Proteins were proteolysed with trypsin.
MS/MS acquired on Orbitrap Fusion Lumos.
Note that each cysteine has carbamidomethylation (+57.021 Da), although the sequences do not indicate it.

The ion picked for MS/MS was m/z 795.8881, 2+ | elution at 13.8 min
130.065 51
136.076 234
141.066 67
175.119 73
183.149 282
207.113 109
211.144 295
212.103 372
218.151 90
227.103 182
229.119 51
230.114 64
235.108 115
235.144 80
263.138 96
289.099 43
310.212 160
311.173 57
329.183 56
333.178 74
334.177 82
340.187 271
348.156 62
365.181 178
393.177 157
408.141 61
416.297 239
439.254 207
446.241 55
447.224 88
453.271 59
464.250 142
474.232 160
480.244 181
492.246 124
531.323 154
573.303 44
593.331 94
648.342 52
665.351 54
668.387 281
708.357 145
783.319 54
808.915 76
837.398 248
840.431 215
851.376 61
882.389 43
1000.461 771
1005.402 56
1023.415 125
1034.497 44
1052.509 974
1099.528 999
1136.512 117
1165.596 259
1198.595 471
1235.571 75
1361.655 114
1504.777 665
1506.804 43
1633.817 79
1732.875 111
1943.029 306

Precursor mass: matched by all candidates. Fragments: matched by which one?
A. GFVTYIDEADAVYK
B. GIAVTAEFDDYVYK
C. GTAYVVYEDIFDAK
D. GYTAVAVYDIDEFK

Choice C (GTAYVVYEDIFDAK). b and y ions that find a matching peak: 0 for A, 0 for B, 13 for C and 4 for D.

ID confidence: 0.99
Annotation: 218.151 y2, 333.178 y3, 480.244 y4, 593.331 y5, 708.357 y6, 837.398 y7, 1000.461 y8, 1099.528 y9, 1198.595 y10, 1361.655 y11, 230.114 b3, 393.177 b4, 492.246 b5, 141.066 b2-H2O, 212.103 b3-H2O, 474.232 b5-H2O, 573.303 b6-H2O, 365.181 a4, 464.250 a5, 334.177 internal AYV, 408.141 internal YED, 447.224 internal IFDA, 136.076 imm Y